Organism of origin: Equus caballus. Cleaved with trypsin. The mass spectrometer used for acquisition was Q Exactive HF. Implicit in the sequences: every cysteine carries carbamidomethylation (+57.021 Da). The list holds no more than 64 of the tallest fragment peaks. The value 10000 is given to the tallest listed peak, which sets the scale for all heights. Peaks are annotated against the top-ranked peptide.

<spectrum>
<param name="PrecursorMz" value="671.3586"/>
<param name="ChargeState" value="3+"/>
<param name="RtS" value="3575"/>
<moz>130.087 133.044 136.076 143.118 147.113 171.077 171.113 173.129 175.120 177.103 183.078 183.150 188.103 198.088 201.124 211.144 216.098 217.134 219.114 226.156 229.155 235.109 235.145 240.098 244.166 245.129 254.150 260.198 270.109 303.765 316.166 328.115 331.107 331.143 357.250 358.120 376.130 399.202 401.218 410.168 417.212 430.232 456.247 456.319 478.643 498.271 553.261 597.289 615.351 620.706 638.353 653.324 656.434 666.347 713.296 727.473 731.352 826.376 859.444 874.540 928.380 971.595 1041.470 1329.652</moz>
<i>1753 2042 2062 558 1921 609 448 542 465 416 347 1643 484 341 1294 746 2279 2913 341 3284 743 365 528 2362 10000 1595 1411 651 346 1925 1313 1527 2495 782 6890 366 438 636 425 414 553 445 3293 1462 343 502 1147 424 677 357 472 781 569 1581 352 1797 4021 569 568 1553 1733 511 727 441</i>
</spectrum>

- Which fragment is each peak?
  130.087 y(1)-NH3+, 133.044 immonium C(cam), 147.113 y(1)+, 188.103 a(2)+, 198.088 b(2)-H2O+, 216.098 b(2)+, 260.198 y(2)+, 316.166 int PFA, 328.115 int PDD, 357.250 y(3)+, 358.120 b(3)-H2O+, 376.130 b(3)+, 417.212 int PFAT, 456.319 y(4)+, 553.261 int PKPDD, 615.351 int PFATVV, 656.434 y(6)+, 666.347 int PKPDDL, 727.473 y(7)+, 874.540 y(8)+, 928.380 b(8)+, 971.595 y(9)+, 1041.470 b(9)+

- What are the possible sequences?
  1. NTCPKPDDLPFATVVPLK: 0.99